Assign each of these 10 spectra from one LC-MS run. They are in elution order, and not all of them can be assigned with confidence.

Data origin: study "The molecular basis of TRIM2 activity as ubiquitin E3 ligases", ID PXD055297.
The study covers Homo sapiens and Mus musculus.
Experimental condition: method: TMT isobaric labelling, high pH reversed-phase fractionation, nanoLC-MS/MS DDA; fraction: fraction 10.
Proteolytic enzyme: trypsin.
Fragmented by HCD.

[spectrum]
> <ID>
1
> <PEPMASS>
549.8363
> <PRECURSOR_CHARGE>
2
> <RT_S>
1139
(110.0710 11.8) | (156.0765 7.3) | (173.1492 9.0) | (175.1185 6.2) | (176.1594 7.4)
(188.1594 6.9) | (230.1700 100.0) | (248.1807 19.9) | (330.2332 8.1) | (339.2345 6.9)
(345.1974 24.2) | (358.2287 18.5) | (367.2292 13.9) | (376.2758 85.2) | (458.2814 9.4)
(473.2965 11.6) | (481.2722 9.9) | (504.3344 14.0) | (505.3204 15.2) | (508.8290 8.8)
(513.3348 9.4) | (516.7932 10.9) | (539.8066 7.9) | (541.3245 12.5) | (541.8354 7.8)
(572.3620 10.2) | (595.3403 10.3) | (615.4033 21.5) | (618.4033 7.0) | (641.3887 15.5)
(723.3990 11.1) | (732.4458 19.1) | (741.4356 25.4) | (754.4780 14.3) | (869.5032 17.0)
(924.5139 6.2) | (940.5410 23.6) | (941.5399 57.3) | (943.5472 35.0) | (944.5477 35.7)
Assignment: no reliable match

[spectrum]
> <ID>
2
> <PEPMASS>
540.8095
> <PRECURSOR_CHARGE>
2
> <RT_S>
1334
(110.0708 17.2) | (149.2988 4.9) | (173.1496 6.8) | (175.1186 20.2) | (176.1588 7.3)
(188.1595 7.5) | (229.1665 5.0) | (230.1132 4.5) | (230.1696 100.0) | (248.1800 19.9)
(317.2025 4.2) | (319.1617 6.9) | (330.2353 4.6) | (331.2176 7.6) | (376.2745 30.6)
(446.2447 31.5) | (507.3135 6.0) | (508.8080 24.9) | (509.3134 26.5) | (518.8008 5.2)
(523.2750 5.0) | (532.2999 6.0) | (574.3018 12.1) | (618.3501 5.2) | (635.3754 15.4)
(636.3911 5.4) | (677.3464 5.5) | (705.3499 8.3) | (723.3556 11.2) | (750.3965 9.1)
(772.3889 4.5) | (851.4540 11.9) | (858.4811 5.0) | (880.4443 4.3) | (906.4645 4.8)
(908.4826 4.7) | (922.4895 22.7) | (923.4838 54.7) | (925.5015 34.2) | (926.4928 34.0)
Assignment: no confident match

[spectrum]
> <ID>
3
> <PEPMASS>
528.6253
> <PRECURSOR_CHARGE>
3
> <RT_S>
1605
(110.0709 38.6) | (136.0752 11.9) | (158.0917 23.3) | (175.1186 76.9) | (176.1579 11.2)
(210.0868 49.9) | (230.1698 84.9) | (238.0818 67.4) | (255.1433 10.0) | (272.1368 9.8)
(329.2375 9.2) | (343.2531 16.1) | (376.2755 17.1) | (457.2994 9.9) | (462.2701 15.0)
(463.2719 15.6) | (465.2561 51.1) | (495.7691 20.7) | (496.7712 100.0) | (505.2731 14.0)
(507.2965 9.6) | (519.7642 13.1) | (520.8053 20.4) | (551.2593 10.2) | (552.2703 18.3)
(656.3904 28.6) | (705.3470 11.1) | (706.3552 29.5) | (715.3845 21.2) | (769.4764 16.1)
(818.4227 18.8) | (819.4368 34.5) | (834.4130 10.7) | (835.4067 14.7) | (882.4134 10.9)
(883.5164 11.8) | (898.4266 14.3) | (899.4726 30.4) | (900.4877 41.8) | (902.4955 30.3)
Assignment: no reliable match

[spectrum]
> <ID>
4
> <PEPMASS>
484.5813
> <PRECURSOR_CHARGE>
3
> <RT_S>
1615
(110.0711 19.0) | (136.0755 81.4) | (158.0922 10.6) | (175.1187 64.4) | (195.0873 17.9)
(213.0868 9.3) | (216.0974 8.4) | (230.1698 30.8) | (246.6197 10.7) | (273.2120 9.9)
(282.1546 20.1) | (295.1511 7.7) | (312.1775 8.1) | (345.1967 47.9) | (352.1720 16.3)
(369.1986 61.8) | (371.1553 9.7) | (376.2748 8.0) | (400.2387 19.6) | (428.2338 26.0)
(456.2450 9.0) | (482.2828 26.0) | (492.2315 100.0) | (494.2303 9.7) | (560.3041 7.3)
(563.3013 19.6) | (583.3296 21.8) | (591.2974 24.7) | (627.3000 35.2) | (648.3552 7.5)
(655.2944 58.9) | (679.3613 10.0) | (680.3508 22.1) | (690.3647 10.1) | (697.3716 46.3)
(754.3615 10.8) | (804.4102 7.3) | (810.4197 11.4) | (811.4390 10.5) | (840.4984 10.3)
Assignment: no reliable match
Seems to contain ions of: (+229.16)-DM(+15.99)YVNTIGHR (3+, m/z 484.25): y1 = 175.1187, y2 = 312.1775, y3 = 369.1986, y4 = 482.2828, b2 = 492.2315, y5 = 583.3296, b3 = 655.2944, y6 = 697.3716, b4 = 754.3615

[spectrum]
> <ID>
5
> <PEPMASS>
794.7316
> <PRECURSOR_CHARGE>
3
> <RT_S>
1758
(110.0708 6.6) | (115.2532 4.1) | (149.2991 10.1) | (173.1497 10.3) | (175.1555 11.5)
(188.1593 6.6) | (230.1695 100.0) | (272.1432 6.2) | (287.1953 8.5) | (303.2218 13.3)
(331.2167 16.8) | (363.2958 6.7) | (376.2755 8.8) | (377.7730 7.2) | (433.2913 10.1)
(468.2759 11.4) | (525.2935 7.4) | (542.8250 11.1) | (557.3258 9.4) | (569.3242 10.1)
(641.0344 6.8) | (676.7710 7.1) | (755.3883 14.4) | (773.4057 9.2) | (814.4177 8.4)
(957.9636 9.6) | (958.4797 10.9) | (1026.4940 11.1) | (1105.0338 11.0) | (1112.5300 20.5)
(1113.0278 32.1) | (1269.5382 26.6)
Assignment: unknown

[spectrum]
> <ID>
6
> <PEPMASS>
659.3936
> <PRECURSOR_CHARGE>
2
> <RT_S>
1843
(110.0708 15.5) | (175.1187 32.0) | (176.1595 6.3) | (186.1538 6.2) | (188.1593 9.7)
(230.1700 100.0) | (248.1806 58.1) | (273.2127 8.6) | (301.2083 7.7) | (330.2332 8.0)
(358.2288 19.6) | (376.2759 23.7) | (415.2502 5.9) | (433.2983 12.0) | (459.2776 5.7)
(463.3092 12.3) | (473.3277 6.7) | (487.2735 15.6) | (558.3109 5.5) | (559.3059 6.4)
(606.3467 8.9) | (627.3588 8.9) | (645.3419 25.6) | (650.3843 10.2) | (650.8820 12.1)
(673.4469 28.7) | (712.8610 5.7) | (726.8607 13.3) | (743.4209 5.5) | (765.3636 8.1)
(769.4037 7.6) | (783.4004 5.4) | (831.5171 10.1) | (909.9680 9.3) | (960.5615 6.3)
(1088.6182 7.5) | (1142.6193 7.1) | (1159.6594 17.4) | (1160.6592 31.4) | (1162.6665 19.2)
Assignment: (+229.16)-ANTEPISK(+229.16), more likely than not, 80%; other, less likely, 20%
Fragment matches: y1 = 376.2759, y2 = 463.3092, y4 = 673.4469, b1 = 301.2083, b2 = 415.2502, b4 = 645.3419, a1 = 273.2127, prec-H2O^2+ = 650.3843, prec-NH3^2+ = 650.8820, cleaved tag = 230.1700

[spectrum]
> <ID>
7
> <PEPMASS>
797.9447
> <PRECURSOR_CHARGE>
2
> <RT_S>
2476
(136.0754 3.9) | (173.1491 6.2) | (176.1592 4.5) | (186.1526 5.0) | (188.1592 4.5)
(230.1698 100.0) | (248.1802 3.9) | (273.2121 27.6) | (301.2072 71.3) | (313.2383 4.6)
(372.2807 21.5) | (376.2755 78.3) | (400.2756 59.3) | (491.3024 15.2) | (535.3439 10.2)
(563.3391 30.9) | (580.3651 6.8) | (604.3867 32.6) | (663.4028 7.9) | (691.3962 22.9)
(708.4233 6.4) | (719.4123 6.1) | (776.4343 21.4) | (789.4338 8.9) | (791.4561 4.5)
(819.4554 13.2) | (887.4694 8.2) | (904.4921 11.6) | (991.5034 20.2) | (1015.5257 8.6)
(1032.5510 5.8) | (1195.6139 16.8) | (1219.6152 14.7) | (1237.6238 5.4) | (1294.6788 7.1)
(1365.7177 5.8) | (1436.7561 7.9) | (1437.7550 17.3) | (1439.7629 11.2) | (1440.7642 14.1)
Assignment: (+229.16)-AIGMSNTSIDK(+229.16), more likely than not, 65%; other, less likely, 35%
Fragment matches: y1 = 376.2755, y2 = 491.3024, y3 = 604.3867, y10 = 1294.6788, b1 = 301.2072, b8 = 991.5034, b10 = 1219.6152, a1 = 273.2121, prec-NH3^2+ = 789.4338, cleaved tag = 230.1698

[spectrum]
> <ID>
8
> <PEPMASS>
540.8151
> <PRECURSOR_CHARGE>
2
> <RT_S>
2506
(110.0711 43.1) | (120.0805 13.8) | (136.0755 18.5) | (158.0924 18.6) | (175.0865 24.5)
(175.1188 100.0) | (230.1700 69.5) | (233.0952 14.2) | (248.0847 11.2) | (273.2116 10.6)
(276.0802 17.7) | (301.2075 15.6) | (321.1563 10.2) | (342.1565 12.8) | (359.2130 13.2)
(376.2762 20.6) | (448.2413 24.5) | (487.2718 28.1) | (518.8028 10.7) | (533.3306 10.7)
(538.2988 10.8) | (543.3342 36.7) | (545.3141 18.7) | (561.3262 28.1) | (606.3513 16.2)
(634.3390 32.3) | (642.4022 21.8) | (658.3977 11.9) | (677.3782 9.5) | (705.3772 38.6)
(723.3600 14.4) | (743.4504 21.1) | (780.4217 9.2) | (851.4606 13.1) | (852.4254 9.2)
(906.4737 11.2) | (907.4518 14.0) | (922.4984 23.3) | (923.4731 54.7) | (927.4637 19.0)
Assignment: (+229.16)-ALESLYR, less likely, 35%; (+229.16)-AIESLYR, less likely, 10%; other, about even, 55%
The sequence fits with Ile and with Leu.
Fragment matches for the leading candidate: y1 = 175.1188, y4 = 538.2988, y6 = 780.4217, b1 = 301.2075, b3 = 543.3342, b5 = 743.4504, y1-NH3 = 158.0924, y2-NH3 = 321.1563, a1 = 273.2116, imm. Y = 136.0755, cleaved tag = 230.1700

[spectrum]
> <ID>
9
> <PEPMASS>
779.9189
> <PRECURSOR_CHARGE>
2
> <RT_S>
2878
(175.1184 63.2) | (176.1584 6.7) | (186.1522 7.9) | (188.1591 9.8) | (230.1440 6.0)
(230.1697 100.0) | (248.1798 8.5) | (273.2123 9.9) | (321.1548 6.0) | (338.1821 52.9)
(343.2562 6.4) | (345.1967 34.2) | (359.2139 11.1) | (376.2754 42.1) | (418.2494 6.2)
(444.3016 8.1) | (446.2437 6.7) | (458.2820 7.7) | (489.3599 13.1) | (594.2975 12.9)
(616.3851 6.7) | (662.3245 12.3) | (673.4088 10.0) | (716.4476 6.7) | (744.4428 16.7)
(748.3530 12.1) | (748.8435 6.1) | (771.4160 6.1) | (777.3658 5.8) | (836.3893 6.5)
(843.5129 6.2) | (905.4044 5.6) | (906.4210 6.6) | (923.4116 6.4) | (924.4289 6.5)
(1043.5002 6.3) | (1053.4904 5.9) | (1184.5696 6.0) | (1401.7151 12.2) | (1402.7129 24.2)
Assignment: (+229.16)-DTSESSSFLK(+229.16), highly likely, 95%
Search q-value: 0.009
Fragment matches: y1 = 376.2754, y2 = 489.3599, b1 = 345.1967, b2 = 446.2437, b4 = 662.3245, b6 = 836.3893, b7 = 923.4116, b7-H2O = 905.4044, a2 = 418.2494, prec-NH3^2+ = 771.4160, cleaved tag = 230.1697

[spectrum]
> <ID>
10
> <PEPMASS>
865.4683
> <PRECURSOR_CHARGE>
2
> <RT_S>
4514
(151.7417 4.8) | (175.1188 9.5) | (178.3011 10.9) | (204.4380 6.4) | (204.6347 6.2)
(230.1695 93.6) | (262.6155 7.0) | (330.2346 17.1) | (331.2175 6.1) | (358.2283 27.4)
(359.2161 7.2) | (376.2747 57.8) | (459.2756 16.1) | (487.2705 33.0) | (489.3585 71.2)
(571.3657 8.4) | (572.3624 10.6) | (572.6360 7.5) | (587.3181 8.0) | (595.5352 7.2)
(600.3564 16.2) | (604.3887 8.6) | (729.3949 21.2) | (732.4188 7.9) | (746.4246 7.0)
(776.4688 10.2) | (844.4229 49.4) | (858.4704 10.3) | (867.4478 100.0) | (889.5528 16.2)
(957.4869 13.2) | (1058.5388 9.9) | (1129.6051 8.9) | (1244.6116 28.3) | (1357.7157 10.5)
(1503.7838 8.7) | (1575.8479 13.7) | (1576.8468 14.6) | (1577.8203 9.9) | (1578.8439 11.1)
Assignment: unidentified